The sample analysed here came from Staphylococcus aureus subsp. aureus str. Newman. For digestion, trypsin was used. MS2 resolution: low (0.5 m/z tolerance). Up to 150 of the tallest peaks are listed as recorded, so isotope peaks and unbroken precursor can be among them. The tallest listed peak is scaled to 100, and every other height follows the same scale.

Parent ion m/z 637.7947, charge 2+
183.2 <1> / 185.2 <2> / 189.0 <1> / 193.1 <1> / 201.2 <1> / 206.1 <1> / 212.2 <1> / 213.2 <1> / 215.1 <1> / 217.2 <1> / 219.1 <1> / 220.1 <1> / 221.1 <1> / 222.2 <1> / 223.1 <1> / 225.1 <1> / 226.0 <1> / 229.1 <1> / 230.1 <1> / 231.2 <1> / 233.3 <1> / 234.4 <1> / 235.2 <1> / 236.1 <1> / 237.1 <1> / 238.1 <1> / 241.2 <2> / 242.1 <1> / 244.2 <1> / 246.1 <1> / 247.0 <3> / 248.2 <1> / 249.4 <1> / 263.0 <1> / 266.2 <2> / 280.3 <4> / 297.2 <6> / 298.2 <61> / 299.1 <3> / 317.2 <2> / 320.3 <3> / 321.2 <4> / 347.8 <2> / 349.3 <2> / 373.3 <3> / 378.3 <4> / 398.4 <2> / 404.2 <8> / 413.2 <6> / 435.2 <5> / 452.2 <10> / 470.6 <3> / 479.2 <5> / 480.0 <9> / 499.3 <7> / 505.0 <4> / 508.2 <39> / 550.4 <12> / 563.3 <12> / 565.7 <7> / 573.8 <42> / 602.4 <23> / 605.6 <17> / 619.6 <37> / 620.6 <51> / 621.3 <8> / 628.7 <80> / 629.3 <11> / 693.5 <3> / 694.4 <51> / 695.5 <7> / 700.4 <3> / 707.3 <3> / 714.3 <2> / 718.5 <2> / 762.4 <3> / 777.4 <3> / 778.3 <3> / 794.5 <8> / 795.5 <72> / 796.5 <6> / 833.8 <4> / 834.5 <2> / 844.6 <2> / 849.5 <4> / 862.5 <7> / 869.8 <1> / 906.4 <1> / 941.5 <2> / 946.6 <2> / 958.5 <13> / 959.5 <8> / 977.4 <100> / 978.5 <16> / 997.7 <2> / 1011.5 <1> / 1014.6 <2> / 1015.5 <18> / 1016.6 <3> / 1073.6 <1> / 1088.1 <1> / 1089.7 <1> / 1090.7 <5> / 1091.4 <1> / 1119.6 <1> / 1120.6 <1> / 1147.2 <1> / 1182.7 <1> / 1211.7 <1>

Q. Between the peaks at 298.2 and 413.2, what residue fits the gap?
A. A difference of 115.0 is observed; it matches aspartate (D), residue mass 115.0.

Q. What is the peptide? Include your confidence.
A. AGMGYTGSHDLR[+10.0083]
Assignment confidence: 99%
Alternatives: none

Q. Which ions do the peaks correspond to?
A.
y2: 298.2
y3: 413.2
y4: 550.4
y6: 694.4
y6^2: 347.8
y7: 795.5
y7^2: 398.4
y8: 958.5
y8^2: 480.0
y9: 1015.5
y9^2: 508.2
y10^2: 573.8
y11^2: 602.4
b4: 317.2
b9: 862.5
b10: 977.4
y2-H2O: 280.3
y7-H2O: 777.4
b6-H2O: 563.3
b7-NH3: 621.3
b8-H2O: 707.3
a5: 452.2
precursor-H2O^2: 628.7
y6 13C: 695.5
y7 13C: 796.5
y8 13C: 959.5
b10 13C: 978.5
y9 13C: 1016.6

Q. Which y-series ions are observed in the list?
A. y2, y3, y4, y6, y7, y8, y9, y10 and y11.

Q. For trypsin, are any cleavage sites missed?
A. No site was missed.

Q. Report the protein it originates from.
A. Inosine-5'-monophosphate dehydrogenase (guaB, P65169), residues 442 to 453.